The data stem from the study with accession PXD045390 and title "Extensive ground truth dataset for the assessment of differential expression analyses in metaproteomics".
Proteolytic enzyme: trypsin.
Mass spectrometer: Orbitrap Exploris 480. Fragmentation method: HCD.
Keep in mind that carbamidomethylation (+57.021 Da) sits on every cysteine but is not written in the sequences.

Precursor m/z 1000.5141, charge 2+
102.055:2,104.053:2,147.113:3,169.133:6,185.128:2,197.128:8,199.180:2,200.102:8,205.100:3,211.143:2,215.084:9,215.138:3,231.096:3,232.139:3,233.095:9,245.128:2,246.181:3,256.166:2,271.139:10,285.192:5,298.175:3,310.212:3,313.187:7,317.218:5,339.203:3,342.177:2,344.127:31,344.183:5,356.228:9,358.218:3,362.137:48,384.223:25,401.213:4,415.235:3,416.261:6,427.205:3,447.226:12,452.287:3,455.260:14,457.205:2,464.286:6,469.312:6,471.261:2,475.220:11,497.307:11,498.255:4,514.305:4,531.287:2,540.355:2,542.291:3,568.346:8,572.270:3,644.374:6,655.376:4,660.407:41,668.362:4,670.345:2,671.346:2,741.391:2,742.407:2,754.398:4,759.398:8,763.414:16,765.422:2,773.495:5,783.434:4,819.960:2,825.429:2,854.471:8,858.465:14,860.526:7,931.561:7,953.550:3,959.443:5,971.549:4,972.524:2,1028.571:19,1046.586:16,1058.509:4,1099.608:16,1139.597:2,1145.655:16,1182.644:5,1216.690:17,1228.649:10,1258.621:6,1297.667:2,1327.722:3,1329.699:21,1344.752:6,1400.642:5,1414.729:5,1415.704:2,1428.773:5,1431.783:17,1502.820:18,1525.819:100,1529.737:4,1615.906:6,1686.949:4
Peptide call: MTEIPVTEAGIVDLDALGR 0.90
Modifications: none | Calculated mass: 1999.0296 Da | Mass error: -8.0 ppm | Matched intensity: 50% | Residues whose order the peaks leave open: M1-T2, A16-L17, G18-R19
Ions assigned: imm E at 102.055 | imm M at 104.053 | int(PV-CO) at 169.133 | int(AL) at 185.128 | int(PV) at 197.128 | a2 at 205.100 | int(IP) at 211.143 | b2-H2O at 215.084 | int(TE) at 231.096 | y2 at 232.139 | b2 at 233.095 | int(PVT) at 298.175 | int(IPV) at 310.212 | b3-H2O at 344.127 | int(TEI) at 344.183 | b3 at 362.137 | y4 at 416.261 | a4 at 447.226 | b4 at 475.220 | int(PVTEA) at 498.255 | y5 at 531.287 | b5 at 572.270 | y6 at 644.374 | b6 at 671.346 | y7-H2O at 741.391 | y7 at 759.398 | y15²⁺ at 763.414 | y16²⁺ at 819.960 | y8 at 858.465 | y9 at 971.549 | y10 at 1028.571 | y11 at 1099.608 | y12 at 1228.649 | y13 at 1329.699 | y14 at 1428.773 | y15 at 1525.819
Probably co-isolated: GAAIAIASQAVDASIPVFAVK (2+), giving y1 at 147.113 | b3 at 200.102 | y2 at 246.181 | b4 at 313.187 | y3 at 317.218 | b5 at 384.223 | y4 at 464.286 | b6 at 497.307 | b7 at 568.346 | b8 at 655.376 | y6 at 660.407 | y7 at 773.495 | b9 at 783.434 | b10 at 854.471 | y8 at 860.526 | y9 at 931.561 | y10 at 1046.586 | b13 at 1139.597 | y11 at 1145.655 | y12 at 1216.690 | y13 at 1344.752 | y14 at 1431.783 | y15 at 1502.820 | y16 at 1615.906 | y17 at 1686.949